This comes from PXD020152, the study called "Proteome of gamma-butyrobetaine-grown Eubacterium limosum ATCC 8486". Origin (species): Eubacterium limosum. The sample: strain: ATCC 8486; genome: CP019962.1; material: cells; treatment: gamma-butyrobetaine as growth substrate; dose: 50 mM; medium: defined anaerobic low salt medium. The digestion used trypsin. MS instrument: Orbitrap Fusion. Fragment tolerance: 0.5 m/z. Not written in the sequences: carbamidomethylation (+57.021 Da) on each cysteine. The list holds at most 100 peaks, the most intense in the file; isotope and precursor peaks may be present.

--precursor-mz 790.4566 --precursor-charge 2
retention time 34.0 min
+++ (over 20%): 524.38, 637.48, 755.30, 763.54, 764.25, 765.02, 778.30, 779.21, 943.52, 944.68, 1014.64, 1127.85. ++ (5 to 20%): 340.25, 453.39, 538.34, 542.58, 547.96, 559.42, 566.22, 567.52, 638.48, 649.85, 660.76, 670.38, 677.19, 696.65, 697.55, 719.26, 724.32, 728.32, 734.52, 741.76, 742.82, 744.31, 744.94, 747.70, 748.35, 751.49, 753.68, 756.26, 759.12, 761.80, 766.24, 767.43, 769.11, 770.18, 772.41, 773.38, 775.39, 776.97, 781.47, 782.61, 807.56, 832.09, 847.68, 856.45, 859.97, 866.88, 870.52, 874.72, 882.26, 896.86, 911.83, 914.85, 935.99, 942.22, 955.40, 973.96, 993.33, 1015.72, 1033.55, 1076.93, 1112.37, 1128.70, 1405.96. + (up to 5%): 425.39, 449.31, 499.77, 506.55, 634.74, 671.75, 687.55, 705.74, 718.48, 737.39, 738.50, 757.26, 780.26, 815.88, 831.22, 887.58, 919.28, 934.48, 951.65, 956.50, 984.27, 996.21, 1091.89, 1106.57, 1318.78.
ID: IPELLAPAGTLESIR
Conf.: 0.98
Calculated mass: 1578.8981 Da
Error: +0.3 ppm
Explained intensity: 28%
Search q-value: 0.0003
Observed mass: 1578.899 Da
What each peak is: y6 at 718.48, y9 at 943.52, y10 at 1014.64, y11 at 1127.85, b3 at 340.25, b4 at 453.39, b6 at 637.48, b7 at 734.52, b14 at 1405.96, a4 at 425.39, a5 at 538.34, precursor-H2O²⁺ at 781.47, b6 M+1 at 638.48, y9 M+1 at 944.68, y10 M+1 at 1015.72, y11 M+1 at 1128.70